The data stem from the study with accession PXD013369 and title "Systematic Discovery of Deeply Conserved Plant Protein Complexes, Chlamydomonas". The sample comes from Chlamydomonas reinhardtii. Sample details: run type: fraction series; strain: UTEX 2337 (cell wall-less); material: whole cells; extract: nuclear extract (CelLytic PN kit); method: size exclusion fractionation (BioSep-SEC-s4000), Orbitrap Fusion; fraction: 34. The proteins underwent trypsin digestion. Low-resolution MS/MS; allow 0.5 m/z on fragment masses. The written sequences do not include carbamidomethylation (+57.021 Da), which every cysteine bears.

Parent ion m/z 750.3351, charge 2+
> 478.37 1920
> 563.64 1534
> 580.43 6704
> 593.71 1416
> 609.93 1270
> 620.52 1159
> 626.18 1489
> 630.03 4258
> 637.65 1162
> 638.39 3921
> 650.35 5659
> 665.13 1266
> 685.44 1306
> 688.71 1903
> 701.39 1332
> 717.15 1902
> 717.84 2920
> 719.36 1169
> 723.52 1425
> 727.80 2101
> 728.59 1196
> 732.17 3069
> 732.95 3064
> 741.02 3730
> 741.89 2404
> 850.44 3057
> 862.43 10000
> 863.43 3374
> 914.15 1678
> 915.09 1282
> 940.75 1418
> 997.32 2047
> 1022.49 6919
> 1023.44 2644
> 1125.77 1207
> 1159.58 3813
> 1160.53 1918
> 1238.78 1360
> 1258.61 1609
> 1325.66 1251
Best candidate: LQVHCPDWSSDR (prob. 99%)
Error: -4.4 ppm | Intensity explained: 59% | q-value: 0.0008 | Protein: Uncharacterized protein (CHLRE_17g718650v5, A0A2K3CQ53) | Residues: 63-74 | Species: Chlamydomonas reinhardtii | Observed mass: 1498.656 Da | Order taken from the database: L1-Q2, P6-D7, W8-D11
Fragment annotation:
> 478.37 1920 b4
> 563.64 1534 none
> 580.43 6704 y9(2+)
> 593.71 1416 none
> 609.93 1270 none
> 620.52 1159 none
> 626.18 1489 none
> 630.03 4258 y10(2+)
> 637.65 1162 none
> 638.39 3921 b5
> 650.35 5659 y5
> 665.13 1266 none
> 685.44 1306 none
> 688.71 1903 none
> 701.39 1332 none
> 717.15 1902 none
> 717.84 2920 none
> 719.36 1169 none
> 723.52 1425 none
> 727.80 2101 none
> 728.59 1196 none
> 732.17 3069 none
> 732.95 3064 none
> 741.02 3730 parent-H2O(2+)
> 741.89 2404 none
> 850.44 3057 b7
> 862.43 10000 y7
> 863.43 3374 y7 iso1
> 914.15 1678 none
> 915.09 1282 none
> 940.75 1418 none
> 997.32 2047 none
> 1022.49 6919 y8
> 1023.44 2644 y8 iso1
> 1125.77 1207 none
> 1159.58 3813 y9
> 1160.53 1918 y9 iso1
> 1238.78 1360 none
> 1258.61 1609 y10
> 1325.66 1251 b11